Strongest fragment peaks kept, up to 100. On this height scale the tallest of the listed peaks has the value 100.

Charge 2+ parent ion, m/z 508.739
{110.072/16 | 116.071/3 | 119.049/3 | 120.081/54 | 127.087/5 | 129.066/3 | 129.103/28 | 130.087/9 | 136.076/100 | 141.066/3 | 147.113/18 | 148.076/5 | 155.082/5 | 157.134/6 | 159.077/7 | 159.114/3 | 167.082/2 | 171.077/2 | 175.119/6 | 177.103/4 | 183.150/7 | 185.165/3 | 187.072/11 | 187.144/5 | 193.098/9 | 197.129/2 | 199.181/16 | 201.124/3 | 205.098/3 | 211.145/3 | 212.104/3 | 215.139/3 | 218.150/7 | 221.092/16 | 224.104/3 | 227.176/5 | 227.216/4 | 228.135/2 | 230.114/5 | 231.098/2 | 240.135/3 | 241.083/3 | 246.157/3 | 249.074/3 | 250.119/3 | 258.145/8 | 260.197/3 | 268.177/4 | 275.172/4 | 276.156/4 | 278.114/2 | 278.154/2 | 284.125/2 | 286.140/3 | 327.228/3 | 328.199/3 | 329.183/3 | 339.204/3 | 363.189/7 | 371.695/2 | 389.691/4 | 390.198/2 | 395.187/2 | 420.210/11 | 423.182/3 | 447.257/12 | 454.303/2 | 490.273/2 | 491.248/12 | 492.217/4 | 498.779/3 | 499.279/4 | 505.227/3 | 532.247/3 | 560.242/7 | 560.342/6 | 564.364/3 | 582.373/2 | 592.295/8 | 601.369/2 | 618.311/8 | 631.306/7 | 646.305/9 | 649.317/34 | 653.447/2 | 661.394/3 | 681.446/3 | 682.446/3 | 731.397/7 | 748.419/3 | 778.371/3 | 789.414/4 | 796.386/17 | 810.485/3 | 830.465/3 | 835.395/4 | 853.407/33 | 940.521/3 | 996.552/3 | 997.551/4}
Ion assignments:
147.113: y1
276.156: y2
363.189: y3
420.210: y4
491.248: y5
592.295: y6
649.317: y7
796.386: y8
853.407: y9
221.092: b2
129.103: y1-H2O
130.087: y1-NH3
258.145: y2-H2O
631.306: y7-H2O
778.371: y8-H2O
389.691: y8-H2O^2
835.395: y9-H2O
193.098: a2
129.066: int(AG)
141.066: int(GT-H2O)
159.077: int(GT)
177.103: int(GF-CO)
205.098: int(GF)
212.104: int(GTA-H2O)
230.114: int(GTA)
120.081: immonium F
136.076: immonium Y
Assignment: YGFGTAGSEK [99%]
Mods: none; Calculated monoisotopic mass: 1015.4611 Da; Explained intensity: 58%; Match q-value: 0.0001; From protein: peptidylprolyl isomerase (fkbp4, F8W2D1); Residues: 220-229; Organism: Danio rerio; Observed mass: 1015.463 Da

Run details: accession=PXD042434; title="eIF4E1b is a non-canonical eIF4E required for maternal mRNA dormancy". In terms of species, the sample is from Danio rerio. Cleavage enzyme: trypsin. Fragmentation type: HCD.